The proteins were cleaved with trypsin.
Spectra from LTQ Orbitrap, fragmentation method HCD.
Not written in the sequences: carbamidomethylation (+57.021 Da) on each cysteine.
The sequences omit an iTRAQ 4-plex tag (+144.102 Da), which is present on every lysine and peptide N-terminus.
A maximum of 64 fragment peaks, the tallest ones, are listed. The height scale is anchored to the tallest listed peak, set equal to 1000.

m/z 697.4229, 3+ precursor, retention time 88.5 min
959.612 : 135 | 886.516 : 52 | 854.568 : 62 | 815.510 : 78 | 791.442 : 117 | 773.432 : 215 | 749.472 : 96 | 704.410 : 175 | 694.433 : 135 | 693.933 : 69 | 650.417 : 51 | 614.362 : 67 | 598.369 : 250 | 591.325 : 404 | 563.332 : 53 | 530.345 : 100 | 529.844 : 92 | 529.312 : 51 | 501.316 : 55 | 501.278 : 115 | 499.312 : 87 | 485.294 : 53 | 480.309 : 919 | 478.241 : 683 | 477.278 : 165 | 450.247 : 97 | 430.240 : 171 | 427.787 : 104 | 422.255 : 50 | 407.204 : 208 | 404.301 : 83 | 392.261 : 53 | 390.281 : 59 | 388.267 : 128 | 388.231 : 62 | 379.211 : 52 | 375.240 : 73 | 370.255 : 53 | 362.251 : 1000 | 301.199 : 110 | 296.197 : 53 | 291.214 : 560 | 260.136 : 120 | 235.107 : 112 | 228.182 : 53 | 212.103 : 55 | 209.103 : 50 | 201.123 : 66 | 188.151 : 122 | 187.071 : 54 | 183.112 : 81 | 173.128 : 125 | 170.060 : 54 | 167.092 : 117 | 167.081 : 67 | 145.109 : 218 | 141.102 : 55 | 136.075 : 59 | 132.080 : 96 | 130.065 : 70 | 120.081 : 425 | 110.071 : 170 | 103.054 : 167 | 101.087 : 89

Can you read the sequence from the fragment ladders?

At charge 3+, a precursor m/z of 697.4229 gives a neutral mass of 2089.247 Da.

Stepping through the y ions from the C-terminus, beginning from water plus a proton (19.018):
y1 291.214: +272.196 = K(+144.10)
y2 362.251: +71.037 = A
y3 477.278: +115.027 = D
y4 749.472: +272.194 = K(+144.10)
y6 959.612: +210.140 = a gap that could be L/I + P
From the last y ion to the whole peptide (MH+): 1130.64 = a stretch that the mass alone does not identify

b ions: N-terminus first, starting mass one proton (1.007):
b1 260.136: +259.129 = D with the terminal +144.10
b2 407.204: +147.068 = F
b3 478.241: +71.037 = A
b4 591.325: +113.084 = L/I
b5 704.410: +113.085 = L/I
b6 791.442: +87.032 = S

Given the precursor mass, the b ion at 791.442 and the y ion at 959.612 break bonds that are 340.21 apart: a stretch that the mass alone does not identify

Together the steps give DFALLS<gap 340.21><gap 210.140>KDAK, with each open stretch written as its mass. Any L could be I.

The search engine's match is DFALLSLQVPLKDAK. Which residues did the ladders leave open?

Gap 340.21 -> LQV (340.211)
Gap 210.140 -> PL (210.137)
The peptide's calculated mass is 2089.251 Da.

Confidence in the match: 0.99
Peak labels:
ion	m/z
y_1	291.21
y_2	362.25
y_3	477.28
y_4	749.47
y_4 2+	375.24
y_6	959.61
y_6 2+	480.31
y_7 2+	529.84
y_9 2+	650.42
y_10 2+	693.93
b_1	260.14
b_2	407.20
b_3	478.24
b_4	591.33
b_5	704.41
b_6	791.44
b_6-H2O	773.43
b_7-H2O	886.52
a_2	379.21
a_3	450.25
a_4	563.33
internal LS-CO	173.13
internal LS-H2O	183.11
internal DA	187.07
internal LS	201.12
internal KD	388.23
internal LKD	501.32
internal PLKD	598.37
imm F	120.08
cleaved tag	145.11
y_7 2+ iso1	530.35